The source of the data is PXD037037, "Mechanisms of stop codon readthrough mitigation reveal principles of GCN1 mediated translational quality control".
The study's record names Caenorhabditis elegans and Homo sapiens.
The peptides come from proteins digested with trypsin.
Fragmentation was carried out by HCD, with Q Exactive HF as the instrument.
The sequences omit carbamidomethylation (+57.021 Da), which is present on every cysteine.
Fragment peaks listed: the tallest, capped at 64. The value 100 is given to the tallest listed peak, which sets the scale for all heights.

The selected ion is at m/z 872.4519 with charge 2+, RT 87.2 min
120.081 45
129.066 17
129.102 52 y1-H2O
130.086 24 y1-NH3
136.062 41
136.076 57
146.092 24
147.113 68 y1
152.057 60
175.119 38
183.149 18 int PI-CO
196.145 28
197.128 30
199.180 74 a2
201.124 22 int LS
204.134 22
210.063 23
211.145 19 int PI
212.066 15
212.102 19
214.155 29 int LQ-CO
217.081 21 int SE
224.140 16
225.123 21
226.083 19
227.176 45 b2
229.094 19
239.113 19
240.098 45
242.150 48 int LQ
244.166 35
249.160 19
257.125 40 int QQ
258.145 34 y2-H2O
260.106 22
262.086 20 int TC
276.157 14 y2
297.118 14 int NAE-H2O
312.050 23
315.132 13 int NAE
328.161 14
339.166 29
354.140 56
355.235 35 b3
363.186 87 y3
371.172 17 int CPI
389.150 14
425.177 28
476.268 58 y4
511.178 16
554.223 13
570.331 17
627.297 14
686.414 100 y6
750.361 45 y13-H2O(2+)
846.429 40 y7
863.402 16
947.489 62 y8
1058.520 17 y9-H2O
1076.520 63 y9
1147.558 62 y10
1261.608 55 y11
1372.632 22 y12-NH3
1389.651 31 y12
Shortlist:
- ILQQNAETCPILSEK (99%)
Mods: only the fixed ones; Chemical formula: C74H126N20O26S; Monoisotopic mass: 1742.8873 Da; Matched intensity: 59%; Protein match: Protein phosphatase fem-2 (fem-2, P49594); Protein's organism: Caenorhabditis elegans; Order taken from the database: P10-I11